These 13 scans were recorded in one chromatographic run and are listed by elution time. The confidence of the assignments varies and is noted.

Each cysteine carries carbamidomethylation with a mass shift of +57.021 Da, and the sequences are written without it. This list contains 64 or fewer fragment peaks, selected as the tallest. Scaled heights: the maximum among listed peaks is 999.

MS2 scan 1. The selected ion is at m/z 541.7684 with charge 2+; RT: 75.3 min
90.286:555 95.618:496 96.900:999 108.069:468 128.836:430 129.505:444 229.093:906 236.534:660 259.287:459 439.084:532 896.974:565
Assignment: not identified

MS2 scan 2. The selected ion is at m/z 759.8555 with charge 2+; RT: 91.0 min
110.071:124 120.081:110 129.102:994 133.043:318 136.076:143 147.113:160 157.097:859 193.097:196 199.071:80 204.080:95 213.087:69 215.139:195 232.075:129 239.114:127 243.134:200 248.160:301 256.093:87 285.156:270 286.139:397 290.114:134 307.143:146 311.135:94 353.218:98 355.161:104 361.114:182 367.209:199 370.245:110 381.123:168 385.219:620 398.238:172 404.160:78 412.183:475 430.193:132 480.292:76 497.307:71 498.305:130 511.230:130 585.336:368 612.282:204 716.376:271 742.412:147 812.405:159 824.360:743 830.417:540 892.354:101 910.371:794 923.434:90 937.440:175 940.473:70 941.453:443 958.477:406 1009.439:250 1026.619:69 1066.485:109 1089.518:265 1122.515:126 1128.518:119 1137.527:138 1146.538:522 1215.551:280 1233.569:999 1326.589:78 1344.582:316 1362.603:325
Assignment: unknown
Some peaks fit a peptide that may have been co-isolated: GYCAELPDTGFCK, 2+, precursor 759.32. Ions: y1 147.11, y2 307.14, b3 381.12, y4 511.23, y5 612.28, y7 824.36, y8 937.44, y9 1066.49, y10 1137.53

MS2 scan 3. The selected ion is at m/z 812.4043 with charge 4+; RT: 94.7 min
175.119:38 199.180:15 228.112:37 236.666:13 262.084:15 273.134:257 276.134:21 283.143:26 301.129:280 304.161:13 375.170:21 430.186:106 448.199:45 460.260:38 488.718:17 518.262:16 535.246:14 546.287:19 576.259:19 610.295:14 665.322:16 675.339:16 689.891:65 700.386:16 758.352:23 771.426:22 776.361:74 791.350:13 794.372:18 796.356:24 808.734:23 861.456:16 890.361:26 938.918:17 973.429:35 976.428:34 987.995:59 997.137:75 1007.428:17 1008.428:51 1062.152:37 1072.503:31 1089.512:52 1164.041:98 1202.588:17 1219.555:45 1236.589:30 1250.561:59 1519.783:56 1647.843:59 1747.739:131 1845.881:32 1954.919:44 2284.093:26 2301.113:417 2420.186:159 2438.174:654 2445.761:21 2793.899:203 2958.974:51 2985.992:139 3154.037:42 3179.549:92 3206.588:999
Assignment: unidentified

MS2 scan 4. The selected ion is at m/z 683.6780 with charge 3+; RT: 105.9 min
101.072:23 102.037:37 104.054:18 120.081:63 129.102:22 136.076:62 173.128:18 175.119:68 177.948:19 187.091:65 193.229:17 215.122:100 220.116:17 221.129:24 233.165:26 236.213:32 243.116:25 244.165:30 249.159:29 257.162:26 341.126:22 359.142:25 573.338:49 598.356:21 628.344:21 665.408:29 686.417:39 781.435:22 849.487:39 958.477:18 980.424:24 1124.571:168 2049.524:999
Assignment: none found

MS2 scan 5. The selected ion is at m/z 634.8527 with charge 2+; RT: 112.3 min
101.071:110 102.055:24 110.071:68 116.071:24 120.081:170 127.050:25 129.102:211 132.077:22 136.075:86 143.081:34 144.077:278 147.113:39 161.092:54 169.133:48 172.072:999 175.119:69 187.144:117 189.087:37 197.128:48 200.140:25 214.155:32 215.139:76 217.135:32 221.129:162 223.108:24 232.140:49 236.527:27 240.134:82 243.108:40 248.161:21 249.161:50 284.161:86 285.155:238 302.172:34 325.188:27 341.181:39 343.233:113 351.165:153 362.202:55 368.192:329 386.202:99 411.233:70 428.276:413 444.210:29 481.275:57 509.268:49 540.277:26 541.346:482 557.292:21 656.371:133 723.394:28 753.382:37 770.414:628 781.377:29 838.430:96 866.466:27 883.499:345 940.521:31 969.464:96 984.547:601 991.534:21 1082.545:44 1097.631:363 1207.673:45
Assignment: not identified

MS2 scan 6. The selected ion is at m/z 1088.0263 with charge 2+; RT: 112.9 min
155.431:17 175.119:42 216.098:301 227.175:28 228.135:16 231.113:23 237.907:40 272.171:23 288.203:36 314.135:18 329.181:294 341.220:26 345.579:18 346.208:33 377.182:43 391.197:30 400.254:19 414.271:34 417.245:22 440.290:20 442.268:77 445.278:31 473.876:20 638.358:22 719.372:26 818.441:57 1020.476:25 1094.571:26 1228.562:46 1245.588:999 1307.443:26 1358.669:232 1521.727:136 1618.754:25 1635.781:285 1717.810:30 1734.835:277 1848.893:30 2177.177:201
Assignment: not identified
Some peaks fit a peptide that may have been co-isolated: TNLIVNYLPQNMTQEELR, 2+, precursor 1088.55. Ions: y1 175.12, b2 216.10, y2 288.20, b3 329.18, y3 417.25, b4 442.27, b7 818.44, y8 1020.48, y10 1245.59, y11 1358.67, y12 1521.73, y13 1635.78

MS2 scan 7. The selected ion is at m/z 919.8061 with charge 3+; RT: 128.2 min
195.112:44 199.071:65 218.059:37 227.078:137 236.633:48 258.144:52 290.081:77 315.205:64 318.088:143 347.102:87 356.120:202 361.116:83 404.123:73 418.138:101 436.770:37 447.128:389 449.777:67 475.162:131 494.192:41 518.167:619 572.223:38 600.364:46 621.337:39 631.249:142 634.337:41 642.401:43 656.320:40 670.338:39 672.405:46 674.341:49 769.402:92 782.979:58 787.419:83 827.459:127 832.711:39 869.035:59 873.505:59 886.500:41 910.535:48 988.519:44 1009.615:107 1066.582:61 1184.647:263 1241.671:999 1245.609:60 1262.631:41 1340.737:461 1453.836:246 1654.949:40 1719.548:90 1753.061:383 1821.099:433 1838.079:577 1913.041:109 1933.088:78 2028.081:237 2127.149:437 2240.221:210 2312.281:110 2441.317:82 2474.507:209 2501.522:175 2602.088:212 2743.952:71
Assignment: unknown

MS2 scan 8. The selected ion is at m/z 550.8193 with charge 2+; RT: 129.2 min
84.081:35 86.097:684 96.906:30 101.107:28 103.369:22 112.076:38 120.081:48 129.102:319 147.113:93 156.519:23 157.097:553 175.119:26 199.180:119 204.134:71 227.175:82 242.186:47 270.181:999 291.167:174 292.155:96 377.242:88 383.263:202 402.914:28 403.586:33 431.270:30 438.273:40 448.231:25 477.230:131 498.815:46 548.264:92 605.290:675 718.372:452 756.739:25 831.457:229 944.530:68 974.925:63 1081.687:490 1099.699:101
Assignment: unidentified

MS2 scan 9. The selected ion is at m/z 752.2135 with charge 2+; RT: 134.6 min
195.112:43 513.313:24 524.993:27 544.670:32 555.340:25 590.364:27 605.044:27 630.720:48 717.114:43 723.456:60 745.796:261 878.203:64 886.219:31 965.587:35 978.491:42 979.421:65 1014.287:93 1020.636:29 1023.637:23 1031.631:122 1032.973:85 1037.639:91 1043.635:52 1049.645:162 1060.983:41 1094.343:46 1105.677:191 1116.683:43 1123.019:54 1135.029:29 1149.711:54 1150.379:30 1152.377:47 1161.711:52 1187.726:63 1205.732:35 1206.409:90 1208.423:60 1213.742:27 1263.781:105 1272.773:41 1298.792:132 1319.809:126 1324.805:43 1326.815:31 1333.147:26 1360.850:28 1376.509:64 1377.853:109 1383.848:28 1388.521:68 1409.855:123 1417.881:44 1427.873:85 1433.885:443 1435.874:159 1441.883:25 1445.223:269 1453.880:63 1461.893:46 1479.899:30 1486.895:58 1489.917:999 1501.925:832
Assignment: unassigned

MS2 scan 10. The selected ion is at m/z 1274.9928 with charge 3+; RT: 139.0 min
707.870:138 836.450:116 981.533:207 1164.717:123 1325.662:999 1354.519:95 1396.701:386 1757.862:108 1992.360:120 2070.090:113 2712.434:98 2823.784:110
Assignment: VAADTFTALKNPNAMLVNLEEALAPTYQDVLYQAK, 60%
Peak identities: b14^2 707.87, y7 836.45, y11 1325.66, y12 1396.70

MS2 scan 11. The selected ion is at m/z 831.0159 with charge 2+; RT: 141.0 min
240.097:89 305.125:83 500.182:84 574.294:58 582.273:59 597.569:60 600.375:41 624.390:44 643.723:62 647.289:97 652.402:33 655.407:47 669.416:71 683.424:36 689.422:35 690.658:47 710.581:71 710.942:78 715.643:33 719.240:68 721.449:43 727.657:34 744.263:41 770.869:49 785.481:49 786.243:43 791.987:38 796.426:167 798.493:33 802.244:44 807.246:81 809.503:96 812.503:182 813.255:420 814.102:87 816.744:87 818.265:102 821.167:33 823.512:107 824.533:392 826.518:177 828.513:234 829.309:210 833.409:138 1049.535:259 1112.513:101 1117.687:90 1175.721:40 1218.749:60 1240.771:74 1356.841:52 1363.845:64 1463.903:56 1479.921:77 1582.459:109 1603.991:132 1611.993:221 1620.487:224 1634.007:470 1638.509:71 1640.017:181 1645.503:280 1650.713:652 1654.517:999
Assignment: unidentified

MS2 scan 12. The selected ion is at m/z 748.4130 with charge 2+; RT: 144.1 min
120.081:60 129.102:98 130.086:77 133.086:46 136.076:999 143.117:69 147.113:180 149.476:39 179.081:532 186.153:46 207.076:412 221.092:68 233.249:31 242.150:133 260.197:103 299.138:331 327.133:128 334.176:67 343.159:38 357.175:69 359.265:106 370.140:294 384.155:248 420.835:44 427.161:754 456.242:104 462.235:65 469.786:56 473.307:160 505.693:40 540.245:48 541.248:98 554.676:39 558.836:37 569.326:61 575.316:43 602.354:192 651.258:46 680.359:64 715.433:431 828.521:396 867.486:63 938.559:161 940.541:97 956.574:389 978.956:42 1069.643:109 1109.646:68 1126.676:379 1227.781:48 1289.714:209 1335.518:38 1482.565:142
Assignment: no confident match

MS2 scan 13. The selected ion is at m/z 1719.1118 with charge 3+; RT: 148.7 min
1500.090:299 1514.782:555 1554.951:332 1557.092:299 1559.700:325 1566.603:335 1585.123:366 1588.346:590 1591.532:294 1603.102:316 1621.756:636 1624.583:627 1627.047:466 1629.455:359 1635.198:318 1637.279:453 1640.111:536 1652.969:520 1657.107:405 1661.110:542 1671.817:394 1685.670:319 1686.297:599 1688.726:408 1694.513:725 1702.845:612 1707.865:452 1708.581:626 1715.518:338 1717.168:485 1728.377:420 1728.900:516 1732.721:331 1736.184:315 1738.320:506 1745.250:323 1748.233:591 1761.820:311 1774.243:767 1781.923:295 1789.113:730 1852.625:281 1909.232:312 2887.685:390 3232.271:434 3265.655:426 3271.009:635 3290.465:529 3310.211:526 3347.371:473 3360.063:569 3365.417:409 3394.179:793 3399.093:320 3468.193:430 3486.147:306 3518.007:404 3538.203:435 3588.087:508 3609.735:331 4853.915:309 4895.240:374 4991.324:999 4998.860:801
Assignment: none found

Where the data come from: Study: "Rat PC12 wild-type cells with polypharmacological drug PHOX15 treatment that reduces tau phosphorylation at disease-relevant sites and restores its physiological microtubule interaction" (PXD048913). Source organism: Rattus norvegicus. Digestion of the proteins employed trypsin. Instrument of acquisition: Q Exactive.